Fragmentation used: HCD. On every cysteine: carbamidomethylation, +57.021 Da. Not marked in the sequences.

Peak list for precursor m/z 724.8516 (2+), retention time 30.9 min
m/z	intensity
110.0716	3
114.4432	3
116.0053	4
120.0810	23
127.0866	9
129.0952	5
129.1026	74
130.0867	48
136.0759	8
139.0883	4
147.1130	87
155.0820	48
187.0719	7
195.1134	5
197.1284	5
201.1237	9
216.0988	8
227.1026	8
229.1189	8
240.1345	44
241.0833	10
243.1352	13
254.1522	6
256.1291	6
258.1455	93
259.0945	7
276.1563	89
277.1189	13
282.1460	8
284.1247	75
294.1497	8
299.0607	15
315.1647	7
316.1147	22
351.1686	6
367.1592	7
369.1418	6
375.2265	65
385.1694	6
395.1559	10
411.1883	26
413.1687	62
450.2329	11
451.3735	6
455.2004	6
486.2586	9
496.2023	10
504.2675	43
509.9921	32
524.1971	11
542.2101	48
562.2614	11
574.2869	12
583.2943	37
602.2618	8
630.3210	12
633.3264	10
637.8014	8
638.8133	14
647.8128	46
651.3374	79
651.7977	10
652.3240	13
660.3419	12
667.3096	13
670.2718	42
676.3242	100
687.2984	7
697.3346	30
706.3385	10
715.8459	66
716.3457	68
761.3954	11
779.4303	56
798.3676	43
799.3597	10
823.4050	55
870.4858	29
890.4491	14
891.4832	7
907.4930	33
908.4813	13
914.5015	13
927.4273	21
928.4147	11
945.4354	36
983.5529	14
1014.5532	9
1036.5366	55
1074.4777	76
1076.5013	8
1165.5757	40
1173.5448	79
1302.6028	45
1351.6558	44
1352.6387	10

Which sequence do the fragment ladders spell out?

In neutral form, the 2+ precursor at m/z 724.8516 has a mass of 1447.689 Da.

y series read C-terminus first; origin at water plus a proton (19.018):
y1 147.1130: +128.0952 = K
y2 276.1563: +129.0433 = E
y3 375.2265: +99.0702 = V
y4 504.2675: +129.0410 = E
y5 651.3374: +147.0699 = F
y6 779.4303: +128.0929 = K
y7 907.4930: +128.0627 = Q
y8 1036.5366: +129.0436 = E
y9 1165.5757: +129.0391 = E
y ion 1351.6558: +186.0801 = maybe W, or A + D, or E + G; order not shown
Spacing between the final y ion and MH+: 97.04 = P

b ladder (N-terminus first), start = proton (1.007):
b2 155.0820: +154.0747 = maybe G + P; order not shown
b3 284.1247: +129.0427 = E
b4 413.1687: +129.0440 = E
b5 542.2101: +129.0414 = E
b6 670.2718: +128.0617 = Q
b7 798.3676: +128.0958 = K
b8 945.4354: +147.0678 = F
b9 1074.4777: +129.0423 = E
b10 1173.5448: +99.0671 = V
b11 1302.6028: +129.0580 = E
End of the b ladder to MH+ - H2O: 128.08 = K

Joining the ladders at b 155.0820 and y 1351.6558: 57.03 = G

Calculated mass 1447.683 Da; matched peptide PGEEEQKFEVEK.

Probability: 99%
Marked peaks: y11++ at 676.3242, y2-H2O at 258.1455, y2 at 276.1563, y1 at 147.1130, y5 at 651.3374, b10 at 1173.5448, b9 at 1074.4777, b3 at 284.1247, y1-H2O at 129.1026, precursor-NH3++ at 716.3457, precursor-H2O++ at 715.8459, y3 at 375.2265, b4 at 413.1687, y6 at 779.4303, y8 at 1036.5366, y1-NH3 at 130.0867, b2 at 155.0820, b5 at 542.2101, y10++ at 647.8128, b11 at 1302.6028, y11 at 1351.6558, y4 at 504.2675, b7 at 798.3676, b6 at 670.2718, y9 at 1165.5757, y9++ at 583.2943, b8 at 945.4354, y7 at 907.4930, Imm-F at 120.0810, internal GEE at 316.1147, b8-H2O at 927.4273, y10-H2O++ at 638.8133, internal FE at 277.1189, y9-H2O++ at 574.2869, b5-H2O at 524.1971, b8-NH3 at 928.4147, y5-H2O at 633.3264, internal EE-H2O at 241.0833, b4-H2O at 395.1559, b11++ at 651.7977, y4-H2O at 486.2586, internal EV-CO at 201.1237, a2 at 127.0866, internal EV at 229.1189, internal GE at 187.0719, internal EE at 259.0945, a3 at 256.1291